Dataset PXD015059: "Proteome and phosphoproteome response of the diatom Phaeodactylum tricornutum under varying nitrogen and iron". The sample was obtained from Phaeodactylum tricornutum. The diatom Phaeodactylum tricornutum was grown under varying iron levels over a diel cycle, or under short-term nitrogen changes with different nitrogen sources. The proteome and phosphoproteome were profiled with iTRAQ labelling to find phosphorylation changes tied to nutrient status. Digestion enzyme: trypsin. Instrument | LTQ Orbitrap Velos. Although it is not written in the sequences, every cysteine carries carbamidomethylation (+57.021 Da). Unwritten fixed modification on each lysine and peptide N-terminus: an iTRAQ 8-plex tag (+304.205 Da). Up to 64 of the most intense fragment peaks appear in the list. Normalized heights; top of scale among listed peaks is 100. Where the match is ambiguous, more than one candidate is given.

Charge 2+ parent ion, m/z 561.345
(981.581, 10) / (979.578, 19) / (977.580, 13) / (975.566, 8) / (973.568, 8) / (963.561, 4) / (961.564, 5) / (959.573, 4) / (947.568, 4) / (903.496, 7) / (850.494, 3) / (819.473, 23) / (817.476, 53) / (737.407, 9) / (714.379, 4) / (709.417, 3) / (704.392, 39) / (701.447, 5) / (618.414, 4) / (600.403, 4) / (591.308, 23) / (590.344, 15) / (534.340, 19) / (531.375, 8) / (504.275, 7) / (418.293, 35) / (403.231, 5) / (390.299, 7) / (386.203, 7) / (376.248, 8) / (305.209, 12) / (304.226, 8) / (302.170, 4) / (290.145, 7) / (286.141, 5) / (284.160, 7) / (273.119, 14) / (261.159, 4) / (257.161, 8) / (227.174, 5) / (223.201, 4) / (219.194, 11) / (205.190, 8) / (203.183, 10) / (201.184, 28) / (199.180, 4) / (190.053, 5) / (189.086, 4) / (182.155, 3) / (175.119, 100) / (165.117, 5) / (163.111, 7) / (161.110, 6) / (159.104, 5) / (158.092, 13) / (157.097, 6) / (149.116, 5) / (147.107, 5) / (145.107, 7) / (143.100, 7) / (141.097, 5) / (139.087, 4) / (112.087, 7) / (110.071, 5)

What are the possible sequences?
ILSTLDR (99%)

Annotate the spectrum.
m/z 175.12: y(1) +R
m/z 290.15: y(2) +D
m/z 403.23: y(3) +L
m/z 504.28: y(4) +T
m/z 591.31: y(5) +S
m/z 704.39: y(6) +L
m/z 418.29: b(1) +I
m/z 531.38: b(2) +L
m/z 618.41: b(3) +S
m/z 947.57: b(6) +TLD
m/z 158.09: y(1)-NH3
m/z 273.12: y(2)-NH3
m/z 386.20: y(3)-NH3
m/z 600.40: b(3)-H2O
m/z 701.45: b(4)-H2O
m/z 390.30: a(1)
m/z 284.16: internal-LST-H2O
m/z 302.17: internal-LST
m/z 112.09: imm. R-NH3
m/z 305.21: tag ion

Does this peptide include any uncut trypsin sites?
Count: 0.

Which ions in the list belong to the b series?
b1, b2, b3 and b6.

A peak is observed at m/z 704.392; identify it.
At m/z 704.392: y(6), corresponding to the last 6 residues (LSTLDR), charge 1+.

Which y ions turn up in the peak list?
y1, y2, y3, y4, y5 and y6.